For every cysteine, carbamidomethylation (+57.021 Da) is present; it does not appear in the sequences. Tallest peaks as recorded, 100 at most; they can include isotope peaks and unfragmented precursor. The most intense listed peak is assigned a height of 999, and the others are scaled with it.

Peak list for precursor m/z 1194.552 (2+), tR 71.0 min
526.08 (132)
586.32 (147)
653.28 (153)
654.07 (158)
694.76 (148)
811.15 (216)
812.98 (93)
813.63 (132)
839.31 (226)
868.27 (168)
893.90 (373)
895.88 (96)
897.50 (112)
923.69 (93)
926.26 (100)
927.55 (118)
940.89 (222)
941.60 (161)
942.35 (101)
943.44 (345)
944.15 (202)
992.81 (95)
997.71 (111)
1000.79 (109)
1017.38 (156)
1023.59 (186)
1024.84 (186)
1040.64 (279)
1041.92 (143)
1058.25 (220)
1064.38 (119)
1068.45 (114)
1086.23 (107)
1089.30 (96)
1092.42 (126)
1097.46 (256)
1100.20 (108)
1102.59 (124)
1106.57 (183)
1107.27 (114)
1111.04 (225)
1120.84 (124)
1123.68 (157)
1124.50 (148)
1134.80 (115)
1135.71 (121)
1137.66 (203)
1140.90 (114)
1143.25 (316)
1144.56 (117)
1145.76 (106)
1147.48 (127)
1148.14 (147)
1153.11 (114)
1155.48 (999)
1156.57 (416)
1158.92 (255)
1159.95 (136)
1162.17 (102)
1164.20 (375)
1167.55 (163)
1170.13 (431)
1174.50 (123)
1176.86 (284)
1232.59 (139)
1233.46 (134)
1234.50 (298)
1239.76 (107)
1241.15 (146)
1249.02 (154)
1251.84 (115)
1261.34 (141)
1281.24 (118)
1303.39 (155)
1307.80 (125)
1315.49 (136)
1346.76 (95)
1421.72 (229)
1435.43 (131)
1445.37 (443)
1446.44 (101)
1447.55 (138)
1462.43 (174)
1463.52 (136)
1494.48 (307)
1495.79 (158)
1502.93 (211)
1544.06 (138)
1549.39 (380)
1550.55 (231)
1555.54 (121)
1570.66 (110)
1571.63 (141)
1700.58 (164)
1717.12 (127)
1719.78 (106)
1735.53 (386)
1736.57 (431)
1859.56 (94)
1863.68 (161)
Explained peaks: 586.32 = y5, 943.44 = y8, 1155.48 = y10, 1462.43 = y12, 1549.39 = y13, 1735.53 = y14, 868.27 = y14++, 1863.68 = y15, 1000.79 = y16++, 653.28 = b5, 839.31 = b6, 926.26 = b7, 1086.23 = b8, 1445.37 = b11, 1555.54 = b12-H2O, 811.15 = a6, 1058.25 = y9 or a8, 1156.57 = y10 isotope, 1446.44 = b11 isotope, 1463.52 = y12 isotope, 1550.55 = y13 isotope, 1736.57 = y14 isotope
Hits:
1. [Gln->pyro-Glu]-QYLHQWSCFPDQNDVIQAR [99%]
Modifications: cyclisation to pyroglutamate on the N-terminus; Formula: C106H150N30O32S; Intensity explained: 32%; Precursor neutral mass: 2387.089 Da; Order not fixed by the main ion series: Q1-L3, P10-D11, Q12-D14, V15-R19

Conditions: Proteolytic enzyme: trypsin. Fragmentation by CID. MS2 resolution: low (0.5 m/z tolerance).